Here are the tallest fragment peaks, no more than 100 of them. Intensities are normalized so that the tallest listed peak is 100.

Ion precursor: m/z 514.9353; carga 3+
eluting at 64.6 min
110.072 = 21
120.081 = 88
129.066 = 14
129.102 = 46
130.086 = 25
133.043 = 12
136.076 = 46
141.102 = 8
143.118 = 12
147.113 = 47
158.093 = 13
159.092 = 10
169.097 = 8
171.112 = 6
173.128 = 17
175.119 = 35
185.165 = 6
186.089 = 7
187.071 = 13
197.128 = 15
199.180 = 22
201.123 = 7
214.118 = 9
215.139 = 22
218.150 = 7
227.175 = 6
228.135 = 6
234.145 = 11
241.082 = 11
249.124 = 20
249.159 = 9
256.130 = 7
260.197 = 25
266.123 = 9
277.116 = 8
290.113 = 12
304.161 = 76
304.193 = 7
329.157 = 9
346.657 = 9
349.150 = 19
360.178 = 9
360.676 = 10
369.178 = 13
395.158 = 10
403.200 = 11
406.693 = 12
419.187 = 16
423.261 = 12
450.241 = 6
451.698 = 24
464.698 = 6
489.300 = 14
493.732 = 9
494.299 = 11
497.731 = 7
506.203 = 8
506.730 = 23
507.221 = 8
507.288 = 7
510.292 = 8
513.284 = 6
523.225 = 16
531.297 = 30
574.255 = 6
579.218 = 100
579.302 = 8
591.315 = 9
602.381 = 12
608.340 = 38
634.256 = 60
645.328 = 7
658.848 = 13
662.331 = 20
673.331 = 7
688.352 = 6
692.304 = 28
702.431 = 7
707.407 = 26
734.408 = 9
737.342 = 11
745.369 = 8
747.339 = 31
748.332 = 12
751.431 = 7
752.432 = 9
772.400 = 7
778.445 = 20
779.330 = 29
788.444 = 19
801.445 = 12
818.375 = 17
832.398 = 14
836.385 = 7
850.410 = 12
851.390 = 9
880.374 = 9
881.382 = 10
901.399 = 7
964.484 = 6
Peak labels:
| m/z | ion |
|---|---|
| 147.113 | y1+ +K |
| 260.197 | y2+ +L |
| 423.261 | y3+ +Y |
| 494.299 | y4+ +A |
| 608.340 | y5+ +N |
| 707.407 | y6+ +V |
| 778.445 | y7+ +A |
| 510.292 | y9++ +QL |
| 836.385 | b7+ |
| 129.102 | y1-H2O+ |
| 130.086 | y1-NH3+ |
| 591.315 | y5-NH3+ |
| 241.082 | b2-H2O+ |
| 506.203 | b4-H2O+ |
| 634.256 | b5-H2O+ |
| 747.339 | b6-H2O+ |
| 748.332 | b6-NH3+ |
| 818.375 | b7-H2O+ |
| 349.150 | int NAY |
| 523.225 | int EQHQ |
| 110.072 | imm H |
| 136.076 | imm Y |
Suggested sequence: EEQHQLAVNAYLK (prob. 0.99)
Elemental formula: C68H107N19O22; Calculated monoisotopic mass: 1541.7838 Da; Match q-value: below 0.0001; Protein match: Eukaryotic translation initiation factor 3 subunit A (Eif3a, P23116); Protein positions: 547-559
Further peaks fit a co-eluting peptide: KPASFMTSIC[Carbamidomethyl]DER (3+, m/z 514.57): y1+ 175.119, y2+ 304.161, y3+ 419.187, y4+ 579.218, b6+ 662.331, y5+ 692.304, y6+ 779.330, b8+ 850.410

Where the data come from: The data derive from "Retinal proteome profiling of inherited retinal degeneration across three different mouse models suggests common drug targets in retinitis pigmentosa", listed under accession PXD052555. The sample analysed here came from Mus musculus. Recorded for this sample: material: retina; genotype: wild type; health: healthy; time: postnatal day 38; setting: dark rearing to postnatal day 28, then cyclic light rearing for 9 days; sex: male. The enzyme used for digestion was trypsin. The mass spectrometer used was Q Exactive, with HCD as the fragmentation method.